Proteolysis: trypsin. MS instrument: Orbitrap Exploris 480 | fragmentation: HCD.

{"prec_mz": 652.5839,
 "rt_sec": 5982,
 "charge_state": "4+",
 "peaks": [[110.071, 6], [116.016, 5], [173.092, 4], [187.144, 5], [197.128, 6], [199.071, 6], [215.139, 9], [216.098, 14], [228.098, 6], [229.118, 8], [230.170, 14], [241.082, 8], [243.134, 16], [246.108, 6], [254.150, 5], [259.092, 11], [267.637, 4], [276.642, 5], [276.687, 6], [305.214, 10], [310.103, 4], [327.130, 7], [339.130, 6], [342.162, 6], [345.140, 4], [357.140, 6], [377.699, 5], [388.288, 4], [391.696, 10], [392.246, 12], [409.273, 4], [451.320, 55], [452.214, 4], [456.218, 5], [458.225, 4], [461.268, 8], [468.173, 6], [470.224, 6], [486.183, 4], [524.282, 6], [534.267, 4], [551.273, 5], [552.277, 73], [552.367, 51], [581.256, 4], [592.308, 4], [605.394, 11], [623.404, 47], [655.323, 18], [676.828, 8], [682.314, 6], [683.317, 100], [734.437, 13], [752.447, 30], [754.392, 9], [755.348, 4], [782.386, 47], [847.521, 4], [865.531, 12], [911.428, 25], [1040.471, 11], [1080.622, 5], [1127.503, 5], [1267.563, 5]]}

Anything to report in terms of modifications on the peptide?
Yes. Present: a TMTpro tag on the N-terminus, carbamidomethylation on C2 and a TMTpro tag on K18.

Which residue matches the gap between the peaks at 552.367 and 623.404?
Gap 71.037: alanine (A), residue mass 71.037.

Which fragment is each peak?
- 451.32: y1 +K(tmtpro)
- 552.37: y2 +T
- 276.69: y2++
- 623.40: y3 +A
- 752.45: y4 +E
- 865.53: y5 +L
- 1080.62: y7 +SQ
- 392.25: b1 +(tmtpro)-S
- 552.28: b2 +C(cam)
- 683.32: b3 +M
- 782.39: b4 +V
- 911.43: b5 +E
- 1040.47: b6 +E
- 1127.50: b7 +S
- 605.39: y3-H2O
- 734.44: y4-H2O
- 847.52: y5-H2O
- 534.27: b2-H2O
- 1267.56: b9-H2O
- 524.28: a2
- 655.32: a3
- 754.39: a4
- 173.09: internal AT
- 187.14: internal TL-CO
- 197.13: internal TL-H2O
- 215.14: internal TL
- 216.10: internal SQ
- 228.10: internal SGT-H2O
- 229.12: internal VE
- 241.08: internal EE-H2O
- 243.13: internal LE
- 246.11: internal SGT
- 259.09: internal EE
- 327.13: internal ESQ-H2O
- 345.14: internal ESQ
- 458.23: internal LESQ
- 305.21: intact tag

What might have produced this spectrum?
(tmtpro)-SC(cam)MVEESGTLESQLEATK(tmtpro) (secure)

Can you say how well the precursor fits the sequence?
Compared with the calculated m/z (652.5839), the error amounts to 0.0 ppm.

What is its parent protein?
Spectrin alpha chain, non-erythrocytic 1 (SPTAN1, Q13813), residues 2232 to 2249.

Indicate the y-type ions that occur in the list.
y1, y2, y3, y4, y5 and y7.

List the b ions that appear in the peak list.
b1, b2, b3, b4, b5, b6 and b7.